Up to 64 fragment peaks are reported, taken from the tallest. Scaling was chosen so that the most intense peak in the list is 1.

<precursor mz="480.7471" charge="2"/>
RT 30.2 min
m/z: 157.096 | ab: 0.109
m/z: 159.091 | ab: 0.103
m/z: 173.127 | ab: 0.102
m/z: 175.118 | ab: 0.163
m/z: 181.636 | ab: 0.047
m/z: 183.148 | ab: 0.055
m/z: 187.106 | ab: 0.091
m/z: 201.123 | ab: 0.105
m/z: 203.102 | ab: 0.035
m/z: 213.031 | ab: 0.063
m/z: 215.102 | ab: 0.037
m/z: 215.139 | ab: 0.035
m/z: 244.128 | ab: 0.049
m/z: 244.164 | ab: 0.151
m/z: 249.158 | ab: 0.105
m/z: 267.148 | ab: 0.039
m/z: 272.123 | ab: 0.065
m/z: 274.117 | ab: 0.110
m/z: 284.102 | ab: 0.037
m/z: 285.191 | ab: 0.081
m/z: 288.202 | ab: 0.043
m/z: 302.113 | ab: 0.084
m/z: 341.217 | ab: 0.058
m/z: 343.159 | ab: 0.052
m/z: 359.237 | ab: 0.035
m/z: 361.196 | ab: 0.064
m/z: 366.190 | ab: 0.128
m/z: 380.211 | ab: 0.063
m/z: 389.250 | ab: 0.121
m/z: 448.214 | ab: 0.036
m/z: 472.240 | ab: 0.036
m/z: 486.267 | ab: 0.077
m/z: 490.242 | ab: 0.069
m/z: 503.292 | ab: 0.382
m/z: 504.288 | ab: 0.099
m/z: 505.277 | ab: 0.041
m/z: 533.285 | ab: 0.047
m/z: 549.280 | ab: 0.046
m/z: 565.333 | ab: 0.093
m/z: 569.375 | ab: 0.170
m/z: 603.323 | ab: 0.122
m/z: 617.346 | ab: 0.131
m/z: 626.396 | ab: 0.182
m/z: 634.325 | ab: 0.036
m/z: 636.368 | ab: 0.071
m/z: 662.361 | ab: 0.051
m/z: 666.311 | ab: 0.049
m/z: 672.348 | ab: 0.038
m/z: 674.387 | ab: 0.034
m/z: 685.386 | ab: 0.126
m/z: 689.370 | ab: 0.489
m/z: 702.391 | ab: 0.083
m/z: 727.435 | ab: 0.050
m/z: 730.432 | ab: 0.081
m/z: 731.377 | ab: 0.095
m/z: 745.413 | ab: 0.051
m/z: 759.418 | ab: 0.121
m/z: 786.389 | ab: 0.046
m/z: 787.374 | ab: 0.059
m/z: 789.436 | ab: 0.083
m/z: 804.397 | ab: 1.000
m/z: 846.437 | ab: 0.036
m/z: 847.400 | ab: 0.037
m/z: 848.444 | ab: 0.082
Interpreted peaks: 175.118 [y(1)], 288.202 [y(2)], 389.250 [y(3)], 503.292 [y(4)], 689.370 [y(5)], 804.397 [y(6)], 157.096 [b(2)], 272.123 [b(3)], 486.267 [y(4)-NH3], 672.348 [y(5)-NH3], 787.374 [y(6)-NH3], 244.128 [a(3)], 187.106 [int VD-CO], 215.102 [int VD], 215.139 [int TI], 274.117 [int DW-CO], 302.113 [int DW], 159.091 [Imm-W]
Hits:
1. GVDWNTIR [secure, 99%]
Modifications: none
Formula: C42H65N13O13
Theoretical neutral mass: 959.4825 Da
Error: -2.9 ppm
Matched intensity: 47%
Cleavages seen: 6 of 7
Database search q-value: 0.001
Residues the ladder does not order: G1-V2

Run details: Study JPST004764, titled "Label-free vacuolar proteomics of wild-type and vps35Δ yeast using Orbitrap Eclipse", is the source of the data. The sample material stems from Saccharomyces cerevisiae. The study asks which proteins, especially retromer cargoes, accumulate in the vacuole when the retromer subunit Vps35 is missing. Vacuoles were isolated from wild-type and vps35 deletion budding yeast grown to stationary phase and compared by label-free proteomics. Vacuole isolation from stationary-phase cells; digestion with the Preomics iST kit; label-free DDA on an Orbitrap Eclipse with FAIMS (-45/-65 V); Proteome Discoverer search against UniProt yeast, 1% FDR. The digesting enzyme was trypsin. Fragmentation was carried out by HCD, with Orbitrap Eclipse as the instrument.